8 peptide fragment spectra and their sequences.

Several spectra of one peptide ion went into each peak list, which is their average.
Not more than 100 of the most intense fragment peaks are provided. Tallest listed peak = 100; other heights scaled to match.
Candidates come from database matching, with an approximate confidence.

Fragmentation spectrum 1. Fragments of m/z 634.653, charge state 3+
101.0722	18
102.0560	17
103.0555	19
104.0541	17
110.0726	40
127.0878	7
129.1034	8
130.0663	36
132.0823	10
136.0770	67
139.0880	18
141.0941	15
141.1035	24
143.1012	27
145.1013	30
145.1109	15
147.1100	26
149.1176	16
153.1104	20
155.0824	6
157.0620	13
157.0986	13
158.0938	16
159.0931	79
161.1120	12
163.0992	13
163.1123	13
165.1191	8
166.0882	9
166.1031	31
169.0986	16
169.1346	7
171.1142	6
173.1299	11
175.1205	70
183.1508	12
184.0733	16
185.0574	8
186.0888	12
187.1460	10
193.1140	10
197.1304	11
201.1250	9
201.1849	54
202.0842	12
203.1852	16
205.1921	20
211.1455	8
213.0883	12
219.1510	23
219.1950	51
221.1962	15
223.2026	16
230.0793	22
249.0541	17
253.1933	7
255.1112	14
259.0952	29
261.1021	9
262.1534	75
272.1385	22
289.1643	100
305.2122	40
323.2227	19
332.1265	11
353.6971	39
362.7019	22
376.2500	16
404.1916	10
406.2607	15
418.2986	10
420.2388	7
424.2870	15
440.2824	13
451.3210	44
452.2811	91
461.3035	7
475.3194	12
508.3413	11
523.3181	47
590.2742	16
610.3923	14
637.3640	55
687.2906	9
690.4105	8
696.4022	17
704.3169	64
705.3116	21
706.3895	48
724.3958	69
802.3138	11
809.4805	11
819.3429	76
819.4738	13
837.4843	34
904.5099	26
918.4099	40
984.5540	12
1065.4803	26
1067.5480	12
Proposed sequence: (itraq8)-FANSLFVN(deam)NWDNR [high, 95%]
Intensity explained: 43%; Species: Escherichia coli
Assignments: 175.1205 y1 +R, 289.1643 y2 +N, 404.1916 y3 +D, 590.2742 y4 +W, 704.3169 y5 +N, 819.3429 y6 +N(deam), 918.4099 y7 +V, 1065.4803 y8 +F, 452.2811 b1 +(itraq8)-F, 523.3181 b2 +A, 637.3640 b3 +N, 724.3958 b4 +S, 837.4843 b5 +L, 984.5540 b6 +F, 158.0938 y1-NH3, 272.1385 y2-NH3, 687.2906 y5-NH3, 802.3138 y6-NH3, 706.3895 b4-H2O, 819.4738 b5-H2O, 424.2870 a1, 696.4022 a4, 809.4805 a5, 159.0931 imm W, 305.2122 tag ion, 705.3116 y5 isotope

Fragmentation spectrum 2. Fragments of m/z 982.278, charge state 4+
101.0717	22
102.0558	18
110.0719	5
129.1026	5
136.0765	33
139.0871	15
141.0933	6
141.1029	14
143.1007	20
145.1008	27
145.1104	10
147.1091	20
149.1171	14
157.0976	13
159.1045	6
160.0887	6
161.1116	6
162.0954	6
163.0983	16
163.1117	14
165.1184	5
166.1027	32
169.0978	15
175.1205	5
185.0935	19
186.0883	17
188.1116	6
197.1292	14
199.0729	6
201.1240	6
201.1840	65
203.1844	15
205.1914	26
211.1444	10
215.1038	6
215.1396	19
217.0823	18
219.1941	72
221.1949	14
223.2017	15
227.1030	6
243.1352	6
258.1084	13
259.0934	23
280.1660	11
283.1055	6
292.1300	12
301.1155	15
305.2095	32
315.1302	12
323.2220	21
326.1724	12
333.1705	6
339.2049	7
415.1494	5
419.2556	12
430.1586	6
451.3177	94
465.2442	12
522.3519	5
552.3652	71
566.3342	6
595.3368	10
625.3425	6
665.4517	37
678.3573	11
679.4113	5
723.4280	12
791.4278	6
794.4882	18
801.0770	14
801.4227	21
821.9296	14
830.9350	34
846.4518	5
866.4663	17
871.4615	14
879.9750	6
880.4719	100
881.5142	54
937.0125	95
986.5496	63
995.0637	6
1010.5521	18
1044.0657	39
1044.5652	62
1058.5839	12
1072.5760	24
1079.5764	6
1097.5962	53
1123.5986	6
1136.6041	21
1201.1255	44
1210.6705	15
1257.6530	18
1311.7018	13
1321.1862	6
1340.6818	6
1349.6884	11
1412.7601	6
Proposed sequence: (itraq8)-C(cam)VNLLERPTEGSVLVDGQELTTLSESELTK(itraq8) [very high, 99%]
Intensity explained: 60%; Species: Escherichia coli
Assignments: 451.3177 y1 +K(itraq8), 552.3652 y2 +T, 665.4517 y3 +L, 794.4882 y4 +E, 881.5142 y5 +S, 1010.5521 y6 +E, 1097.5962 y7 +S, 1210.6705 y8 +L, 1311.7018 y9 +T, 1412.7601 y10 +T, 465.2442 b1 +(itraq8)-C(cam), 678.3573 b3 +VN, 791.4278 b4 +L, 595.3368 b7^2+ +LER, 830.9350 b12^2+, 880.4719 b13^2+ +V, 937.0125 b14^2+ +L, 986.5496 b15^2+ +V, 1044.0657 b16^2+ +D, 1072.5760 b17^2+ +G, 1136.6041 b18^2+ +Q, 1201.1255 b19^2+ +E, 1257.6530 b20^2+ +L, 1079.5764 y7-H2O, 821.9296 b12-H2O^2+, 871.4615 b13-H2O^2+, 1349.6884 b22-H2O^2+, 186.0883 int(GQ), 197.1292 int(LT-H2O), 199.0729 int(SE-H2O), 201.1240 int(LS), 215.1038 int(VD), 215.1396 int(LT), 217.0823 int(SE), 243.1352 int(LE), 258.1084 int(QE), 301.1155 int(DGQ), 315.1302 int(GQE), 430.1586 int(DGQE), 101.0717 imm Q, 102.0558 imm E, 305.2095 tag ion, 1044.5652 b16^2+ isotope

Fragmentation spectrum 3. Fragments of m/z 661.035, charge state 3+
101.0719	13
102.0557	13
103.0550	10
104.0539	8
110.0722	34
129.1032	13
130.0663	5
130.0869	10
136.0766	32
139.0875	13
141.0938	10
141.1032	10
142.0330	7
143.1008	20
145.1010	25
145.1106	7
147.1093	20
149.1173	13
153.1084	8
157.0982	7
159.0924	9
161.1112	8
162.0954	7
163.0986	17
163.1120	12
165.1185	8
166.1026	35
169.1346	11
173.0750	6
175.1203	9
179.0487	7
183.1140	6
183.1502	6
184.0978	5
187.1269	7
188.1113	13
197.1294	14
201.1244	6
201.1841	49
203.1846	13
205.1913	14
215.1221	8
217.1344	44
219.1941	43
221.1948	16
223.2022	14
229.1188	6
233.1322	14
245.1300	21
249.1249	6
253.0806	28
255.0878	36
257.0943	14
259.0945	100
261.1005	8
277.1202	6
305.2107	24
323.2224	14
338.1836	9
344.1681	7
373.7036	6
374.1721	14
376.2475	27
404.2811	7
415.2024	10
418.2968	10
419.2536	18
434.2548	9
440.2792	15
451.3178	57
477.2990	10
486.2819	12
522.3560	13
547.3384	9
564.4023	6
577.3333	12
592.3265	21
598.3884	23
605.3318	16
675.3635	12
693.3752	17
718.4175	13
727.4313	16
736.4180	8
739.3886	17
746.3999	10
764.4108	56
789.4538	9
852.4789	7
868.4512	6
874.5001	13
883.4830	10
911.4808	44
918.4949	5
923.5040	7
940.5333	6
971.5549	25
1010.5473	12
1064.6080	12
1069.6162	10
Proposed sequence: (itraq8)-ATDTAFVPFEFK(itraq8) [very high, 99%]
Intensity explained: 27%; Species: Escherichia coli
Assignments: 451.3178 y1 +K(itraq8), 598.3884 y2 +F, 727.4313 y3 +E, 874.5001 y4 +F, 971.5549 y5 +P, 486.2819 y5^2+, 376.2475 b1 +(itraq8)-A, 477.2990 b2 +T, 592.3265 b3 +D, 693.3752 b4 +T, 764.4108 b5 +A, 911.4808 b6 +F, 1010.5473 b7 +V, 675.3635 b4-H2O, 746.3999 b5-H2O, 736.4180 a5, 883.4830 a6, 374.1721 int(PFE), 102.0557 imm E, 305.2107 tag ion

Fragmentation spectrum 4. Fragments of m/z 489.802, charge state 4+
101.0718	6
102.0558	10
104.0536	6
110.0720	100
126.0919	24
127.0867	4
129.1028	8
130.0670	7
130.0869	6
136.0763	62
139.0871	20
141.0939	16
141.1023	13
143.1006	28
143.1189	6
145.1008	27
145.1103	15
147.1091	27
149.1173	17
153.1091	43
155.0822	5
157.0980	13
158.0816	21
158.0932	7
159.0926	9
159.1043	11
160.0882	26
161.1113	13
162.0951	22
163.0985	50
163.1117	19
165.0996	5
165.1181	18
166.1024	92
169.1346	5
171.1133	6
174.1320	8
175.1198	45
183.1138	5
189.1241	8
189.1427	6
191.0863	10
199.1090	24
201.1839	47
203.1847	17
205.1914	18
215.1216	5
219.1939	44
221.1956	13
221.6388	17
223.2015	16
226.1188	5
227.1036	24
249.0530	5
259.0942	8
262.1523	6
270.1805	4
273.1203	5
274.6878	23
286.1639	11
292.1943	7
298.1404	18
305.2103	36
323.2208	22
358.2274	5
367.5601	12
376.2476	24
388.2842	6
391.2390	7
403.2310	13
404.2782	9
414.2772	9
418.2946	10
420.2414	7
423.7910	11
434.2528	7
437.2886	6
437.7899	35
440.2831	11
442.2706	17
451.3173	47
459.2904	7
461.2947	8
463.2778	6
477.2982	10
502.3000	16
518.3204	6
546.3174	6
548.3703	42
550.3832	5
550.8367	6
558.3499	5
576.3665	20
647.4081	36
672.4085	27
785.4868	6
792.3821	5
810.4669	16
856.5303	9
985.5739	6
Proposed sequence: (itraq8)-HK(itraq8)PEAIGIVLDR [very high, 99%]
Intensity explained: 24%; Species: Escherichia coli
Assignments: 175.1198 y1 +R, 403.2310 y3 +LD, 502.3000 y4 +V, 672.4085 y6 +GI, 785.4868 y7 +I, 856.5303 y8 +A, 985.5739 y9 +E, 442.2706 b1 +(itraq8)-H, 221.6388 b1^2+, 437.7899 b2^2+ +K(itraq8), 292.1943 b2^3+, 550.8367 b4^2+ +PE, 367.5601 b4^3+, 391.2390 b5^3+ +A, 158.0932 y1-NH3, 273.1203 y2-NH3, 414.2772 a1, 270.1805 int(GIV), 298.1404 int(PEA), 102.0558 imm E, 110.0720 imm H, 305.2103 tag ion

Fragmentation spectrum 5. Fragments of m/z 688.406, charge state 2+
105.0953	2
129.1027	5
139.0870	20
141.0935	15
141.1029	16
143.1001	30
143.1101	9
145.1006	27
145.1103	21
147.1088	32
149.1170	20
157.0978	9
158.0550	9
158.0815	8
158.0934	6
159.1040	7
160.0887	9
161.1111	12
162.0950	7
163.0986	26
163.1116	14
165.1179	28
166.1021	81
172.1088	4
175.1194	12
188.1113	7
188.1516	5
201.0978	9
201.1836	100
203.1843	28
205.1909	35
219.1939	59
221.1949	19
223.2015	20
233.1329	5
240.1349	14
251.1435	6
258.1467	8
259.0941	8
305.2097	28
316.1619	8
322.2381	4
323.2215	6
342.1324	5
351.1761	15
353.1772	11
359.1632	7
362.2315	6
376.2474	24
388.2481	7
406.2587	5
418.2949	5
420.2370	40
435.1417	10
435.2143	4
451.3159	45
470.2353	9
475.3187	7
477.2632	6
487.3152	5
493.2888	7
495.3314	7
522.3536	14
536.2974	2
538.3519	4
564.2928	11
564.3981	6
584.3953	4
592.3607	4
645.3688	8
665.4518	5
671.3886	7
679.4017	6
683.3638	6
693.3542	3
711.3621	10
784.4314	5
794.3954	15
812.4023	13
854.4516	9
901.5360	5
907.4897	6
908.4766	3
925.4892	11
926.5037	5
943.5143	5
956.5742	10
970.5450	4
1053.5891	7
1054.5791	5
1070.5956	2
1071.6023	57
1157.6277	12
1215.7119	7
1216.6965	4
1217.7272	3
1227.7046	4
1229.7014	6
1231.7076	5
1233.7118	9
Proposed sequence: (itraq8)-DGSFTIK(itraq8) [high, 90%]
Intensity explained: 17%; Species: Escherichia coli
Assignments: 451.3159 y1 +K(itraq8), 564.3981 y2 +I, 665.4518 y3 +T, 956.5742 y6 +GSF, 420.2370 b1 +(itraq8)-D, 477.2632 b2 +G, 564.2928 b3 +S, 711.3621 b4 +F, 812.4023 b5 +T, 925.4892 b6 +I, 693.3542 b4-H2O, 794.3954 b5-H2O, 907.4897 b6-H2O, 536.2974 a3, 683.3638 a4, 679.4017 precursor-H2O^2+, 305.2097 tag ion, 926.5037 b6 isotope

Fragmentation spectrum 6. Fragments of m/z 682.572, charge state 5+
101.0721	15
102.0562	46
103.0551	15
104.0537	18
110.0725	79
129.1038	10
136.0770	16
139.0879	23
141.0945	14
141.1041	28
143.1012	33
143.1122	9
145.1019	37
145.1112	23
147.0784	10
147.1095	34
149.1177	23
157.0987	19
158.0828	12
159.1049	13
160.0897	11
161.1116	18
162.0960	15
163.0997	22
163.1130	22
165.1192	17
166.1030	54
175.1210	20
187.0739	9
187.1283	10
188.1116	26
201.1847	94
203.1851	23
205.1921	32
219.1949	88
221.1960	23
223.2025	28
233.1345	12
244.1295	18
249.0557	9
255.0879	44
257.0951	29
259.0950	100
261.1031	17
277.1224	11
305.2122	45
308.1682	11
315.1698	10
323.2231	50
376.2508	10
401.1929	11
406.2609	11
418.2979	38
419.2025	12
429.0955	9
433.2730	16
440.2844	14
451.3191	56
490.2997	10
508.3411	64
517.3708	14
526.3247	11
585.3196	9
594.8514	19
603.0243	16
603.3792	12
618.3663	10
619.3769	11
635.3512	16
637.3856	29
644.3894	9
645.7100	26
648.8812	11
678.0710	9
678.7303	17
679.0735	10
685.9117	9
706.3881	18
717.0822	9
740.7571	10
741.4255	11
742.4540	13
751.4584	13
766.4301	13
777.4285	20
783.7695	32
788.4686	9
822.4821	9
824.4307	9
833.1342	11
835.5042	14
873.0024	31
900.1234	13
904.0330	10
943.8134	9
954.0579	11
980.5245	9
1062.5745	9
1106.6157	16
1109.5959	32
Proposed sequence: (itraq8)-GK(itraq8)EQHVTIPAHQVN(deam)AEFFEEGK(itraq8) [very high, 99%]
Intensity explained: 27%; Species: Escherichia coli
Assignments: 451.3191 y1 +K(itraq8), 508.3411 y2 +G, 637.3856 y3 +E, 766.4301 y4 +E, 526.3247 b4^2+, 594.8514 b5^2+ +H, 644.3894 b6^2+ +V, 751.4584 b8^2+ +TI, 835.5042 b10^2+ +PA, 904.0330 b11^2+ +H, 603.0243 b11^3+, 645.7100 b12^3+ +Q, 678.7303 b13^3+ +V, 717.0822 b14^3+ +N(deam), 740.7571 b15^3+ +A, 783.7695 b16^3+ +E, 619.3769 y3-H2O, 685.9117 b7-H2O^2+, 742.4540 b8-H2O^2+, 101.0721 imm Q, 102.0562 imm E, 110.0725 imm H, 305.2122 tag ion, 679.0735 b13^3+ isotope

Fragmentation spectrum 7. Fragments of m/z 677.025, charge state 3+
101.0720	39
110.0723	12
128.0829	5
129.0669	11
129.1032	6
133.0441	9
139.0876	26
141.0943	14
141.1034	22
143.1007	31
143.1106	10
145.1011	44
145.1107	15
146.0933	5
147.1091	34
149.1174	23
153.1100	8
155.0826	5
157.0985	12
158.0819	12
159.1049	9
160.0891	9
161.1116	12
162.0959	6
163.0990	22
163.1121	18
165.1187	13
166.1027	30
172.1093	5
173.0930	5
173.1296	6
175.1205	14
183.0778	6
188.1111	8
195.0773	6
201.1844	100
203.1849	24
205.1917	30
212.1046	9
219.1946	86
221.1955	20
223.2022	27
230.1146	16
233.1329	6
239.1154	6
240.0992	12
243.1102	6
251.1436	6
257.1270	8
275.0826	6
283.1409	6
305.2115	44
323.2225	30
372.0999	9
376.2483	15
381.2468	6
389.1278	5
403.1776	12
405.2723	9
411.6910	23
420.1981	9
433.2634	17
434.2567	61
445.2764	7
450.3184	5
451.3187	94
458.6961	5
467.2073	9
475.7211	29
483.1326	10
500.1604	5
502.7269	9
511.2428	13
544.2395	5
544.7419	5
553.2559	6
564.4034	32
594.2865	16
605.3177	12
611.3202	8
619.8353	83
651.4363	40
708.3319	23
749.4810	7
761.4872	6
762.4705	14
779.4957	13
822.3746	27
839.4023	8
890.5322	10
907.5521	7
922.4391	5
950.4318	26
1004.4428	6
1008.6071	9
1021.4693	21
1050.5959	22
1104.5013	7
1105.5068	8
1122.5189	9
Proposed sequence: (itraq8)-EC(cam)NNQATQQSLK(itraq8) [very high, 99%]
Intensity explained: 31%; Species: Escherichia coli
Assignments: 451.3187 y1 +K(itraq8), 564.4034 y2 +L, 651.4363 y3 +S, 779.4957 y4 +Q, 907.5521 y5 +Q, 1008.6071 y6 +T, 434.2567 b1 +(itraq8)-E, 594.2865 b2 +C(cam), 708.3319 b3 +N, 822.3746 b4 +N, 950.4318 b5 +Q, 1021.4693 b6 +A, 1122.5189 b7 +T, 761.4872 y4-H2O, 762.4705 y4-NH3, 381.2468 y4-H2O^2+, 890.5322 y5-NH3, 445.2764 y5-H2O^2+, 1004.4428 b6-NH3, 1104.5013 b7-H2O, 922.4391 a5, 389.1278 int(C(cam)NN), 101.0720 imm Q, 133.0441 imm C(cam), 305.2115 tag ion, 1105.5068 b7-H2O isotope

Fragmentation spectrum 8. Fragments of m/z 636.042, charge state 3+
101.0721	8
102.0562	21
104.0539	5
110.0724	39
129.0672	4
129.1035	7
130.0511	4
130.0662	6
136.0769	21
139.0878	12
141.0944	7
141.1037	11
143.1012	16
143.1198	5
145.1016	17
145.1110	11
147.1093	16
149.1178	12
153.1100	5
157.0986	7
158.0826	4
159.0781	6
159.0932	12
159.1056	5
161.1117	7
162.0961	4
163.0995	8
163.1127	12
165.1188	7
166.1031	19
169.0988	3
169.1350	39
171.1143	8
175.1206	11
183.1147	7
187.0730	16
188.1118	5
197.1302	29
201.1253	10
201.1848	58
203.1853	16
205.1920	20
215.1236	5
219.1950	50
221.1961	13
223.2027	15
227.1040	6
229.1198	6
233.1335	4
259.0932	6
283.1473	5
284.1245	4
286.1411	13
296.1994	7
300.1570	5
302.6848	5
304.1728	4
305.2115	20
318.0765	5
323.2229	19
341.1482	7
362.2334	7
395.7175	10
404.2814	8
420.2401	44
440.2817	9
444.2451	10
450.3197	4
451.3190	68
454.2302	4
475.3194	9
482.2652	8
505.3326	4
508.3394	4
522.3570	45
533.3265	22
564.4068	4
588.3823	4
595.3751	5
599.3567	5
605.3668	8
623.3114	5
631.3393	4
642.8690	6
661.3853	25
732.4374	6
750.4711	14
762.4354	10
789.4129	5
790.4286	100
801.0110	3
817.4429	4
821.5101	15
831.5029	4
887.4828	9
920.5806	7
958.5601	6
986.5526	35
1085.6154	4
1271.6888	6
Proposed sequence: (itraq8)-DIAGEPVVADLAK(itraq8) [very high, 99%]
Intensity explained: 38%; Species: Escherichia coli
Assignments: 451.3190 y1 +K(itraq8), 522.3570 y2 +A, 750.4711 y4 +DL, 821.5101 y5 +A, 920.5806 y6 +V, 420.2401 b1 +(itraq8)-D, 533.3265 b2 +I, 661.3853 b4 +AG, 790.4286 b5 +E, 887.4828 b6 +P, 986.5526 b7 +V, 1085.6154 b8 +V, 1271.6888 b10 +AD, 505.3326 a2, 762.4354 a5, 958.5601 a7, 284.1245 int(GEP), 286.1411 int(VAD), 296.1994 int(PVV), 300.1570 int(ADL), 482.2652 int(PVVAD), 102.0562 imm E, 305.2115 tag ion

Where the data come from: Taxon: Escherichia coli. Dissociation method: HCD.